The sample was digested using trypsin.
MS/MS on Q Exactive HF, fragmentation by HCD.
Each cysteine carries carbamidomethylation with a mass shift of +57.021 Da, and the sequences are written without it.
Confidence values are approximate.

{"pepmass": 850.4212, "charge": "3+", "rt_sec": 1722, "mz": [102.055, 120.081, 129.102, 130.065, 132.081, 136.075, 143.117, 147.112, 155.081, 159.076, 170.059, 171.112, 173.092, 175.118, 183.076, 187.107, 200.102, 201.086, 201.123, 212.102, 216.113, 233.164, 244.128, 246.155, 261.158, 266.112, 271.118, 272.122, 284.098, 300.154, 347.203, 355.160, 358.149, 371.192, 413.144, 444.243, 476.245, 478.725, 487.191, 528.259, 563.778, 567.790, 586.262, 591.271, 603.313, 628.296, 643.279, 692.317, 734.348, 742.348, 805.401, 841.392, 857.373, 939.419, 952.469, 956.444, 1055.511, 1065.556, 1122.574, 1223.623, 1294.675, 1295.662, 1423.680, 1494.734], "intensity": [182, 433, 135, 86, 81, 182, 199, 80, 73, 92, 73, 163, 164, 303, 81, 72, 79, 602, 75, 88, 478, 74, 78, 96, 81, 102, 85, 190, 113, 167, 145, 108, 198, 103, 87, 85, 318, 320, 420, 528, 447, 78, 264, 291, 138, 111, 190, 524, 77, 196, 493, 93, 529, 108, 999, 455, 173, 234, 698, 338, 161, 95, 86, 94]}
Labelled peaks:
y8: 952.47
y10: 1122.57
AE internal: 201.09
b7: 857.37
y6: 692.32
y7: 805.40
b8: 956.44
F immonium: 120.08
y11: 1223.62
y4: 476.25
y1: 175.12
y5: 591.27
y9: 1065.56
VA-CO internal: 143.12
b6: 742.35
AEA internal: 272.12
b5: 643.28
E immonium: 102.06
b9: 1055.51
VAE internal: 300.15
AT internal: 173.09
VA internal: 171.11
y3: 347.20
y11-H2O^2+: 603.31
b2-NH3: 284.10
b8-NH3: 939.42
VAEA internal: 371.19
y2: 246.16
y14: 1494.73
TG internal: 159.08
b3-NH3: 413.14
LF internal: 261.16
AE-H2O internal: 183.08
LF-CO internal: 233.16
AT-H2O internal: 155.08
Candidate sequences:
#1 WNEVNVDVVAEATGLFLTDETAR - 0.99
Modifications: none
Monoisotopic mass: 2548.2445 Da
Error: -1.1 ppm
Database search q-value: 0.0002
Observed mass: 2548.242 Da